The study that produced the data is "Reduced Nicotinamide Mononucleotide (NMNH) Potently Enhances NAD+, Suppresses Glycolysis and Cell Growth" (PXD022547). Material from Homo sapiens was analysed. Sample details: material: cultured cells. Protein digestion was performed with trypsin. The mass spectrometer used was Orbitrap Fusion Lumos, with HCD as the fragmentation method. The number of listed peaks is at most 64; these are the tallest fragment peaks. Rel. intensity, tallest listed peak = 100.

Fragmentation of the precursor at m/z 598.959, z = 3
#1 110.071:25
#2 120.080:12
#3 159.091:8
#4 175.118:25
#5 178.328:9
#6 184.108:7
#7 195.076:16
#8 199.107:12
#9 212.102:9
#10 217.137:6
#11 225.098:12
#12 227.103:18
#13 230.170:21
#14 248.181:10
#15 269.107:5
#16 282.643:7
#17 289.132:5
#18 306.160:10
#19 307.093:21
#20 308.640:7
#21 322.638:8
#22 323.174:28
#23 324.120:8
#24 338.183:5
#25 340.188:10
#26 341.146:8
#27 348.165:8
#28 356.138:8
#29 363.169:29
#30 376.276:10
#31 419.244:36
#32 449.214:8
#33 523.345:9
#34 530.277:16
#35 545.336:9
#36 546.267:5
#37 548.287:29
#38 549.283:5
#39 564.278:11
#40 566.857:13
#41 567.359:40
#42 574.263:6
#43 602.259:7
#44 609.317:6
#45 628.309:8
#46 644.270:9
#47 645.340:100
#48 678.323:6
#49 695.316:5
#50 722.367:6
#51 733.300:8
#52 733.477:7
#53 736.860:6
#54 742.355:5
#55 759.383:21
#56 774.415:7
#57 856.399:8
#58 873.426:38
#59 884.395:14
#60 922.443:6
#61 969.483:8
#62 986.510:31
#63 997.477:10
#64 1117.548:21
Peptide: NPEISHMLNNPELMR
Confidence: 0.99
Bond coverage: 11 of 14; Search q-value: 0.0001; Measured neutral mass: 1793.855 Da
Peak assignments: 645.340 is y5, 873.426 is y7, 419.244 is y3, 986.510 is y8, 548.287 is y4, 323.174 is y5++, 175.118 is y1, 110.071 is imm. H, 1117.548 is y9, 759.383 is y6, 227.103 is int PE, 530.277 is y4-H2O, 195.076 is b2-NH3, 199.107 is int PE-CO, 225.098 is int SH, 564.278 is int PEISH, 306.160 is y2, 340.188 is int PEI, 212.102 is b2, 856.399 is y7-NH3, 356.138 is int SHM, 341.146 is b3, 628.309 is y5-NH3, 969.483 is y8-NH3, 324.120 is b3-NH3, 184.108 is a2, 678.323 is b6, 922.443 is b8, 695.316 is int PEISHM, 269.107 is int HM, 338.183 is int ISH, 289.132 is y2-NH3, 742.355 is y6-NH3